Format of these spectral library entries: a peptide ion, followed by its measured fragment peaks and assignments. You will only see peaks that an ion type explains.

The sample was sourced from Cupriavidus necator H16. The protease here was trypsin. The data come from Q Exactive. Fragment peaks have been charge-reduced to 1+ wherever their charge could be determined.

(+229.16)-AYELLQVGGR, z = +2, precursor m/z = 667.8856
```
(101.072,6) <Q immonium>
(102.056,3) <E immonium>
(112.088,6) <R-NH3 immonium>
(136.076,11) <Y immonium>
(158.093,9) <y1-NH3>
(175.120,20) <y1>
(230.171,46) <intact tag>
(272.136,3) <y3-NH3>
(273.214,8) <a1>
(301.209,9) <b1>
(464.273,3) <b2>
(593.314,12) <b3>
(706.399,14) <b4>
(742.458,6) <y7>
(819.483,9) <b5>
(947.541,7) <b6>
(1034.566,7) <y9>
(1334.763,100) <parent>
```
Match probability: 0.99

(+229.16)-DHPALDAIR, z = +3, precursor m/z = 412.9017
```
(110.072,30) <H immonium>
(112.088,3) <R-NH3 immonium>
(141.103,34) <int. PA-CO>
(157.134,9) <int. AL-CO>
(158.093,9) <y1-NH3>
(169.098,23) <int. PA>
(175.120,41) <y1>
(185.129,7) <int. AL>
(229.119,5) <int. LD>
(230.171,18) <intact tag>
(241.633,13) <b2(2+)>
(271.178,10) <y2-NH3>
(288.204,4) <y2>
(300.157,16) <int. ALD>
(342.215,5) <y3-NH3>
(345.198,100) <b1>
(359.241,47) <y3>
(371.194,6) <int. ALDA>
(397.209,5) <int. PALD>
(454.262,49) <a2>
(457.242,4) <y4-NH3>
(464.247,5) <b2-H2O>
(474.269,27) <y4>
(482.258,98) <b2>
(579.311,9) <b3>
(587.353,47) <y5>
(622.354,14) <a4>
(650.349,10) <b4>
(658.390,52) <y6>
(755.443,17) <y7>
(878.457,6) <b6>
```
Match probability: 0.99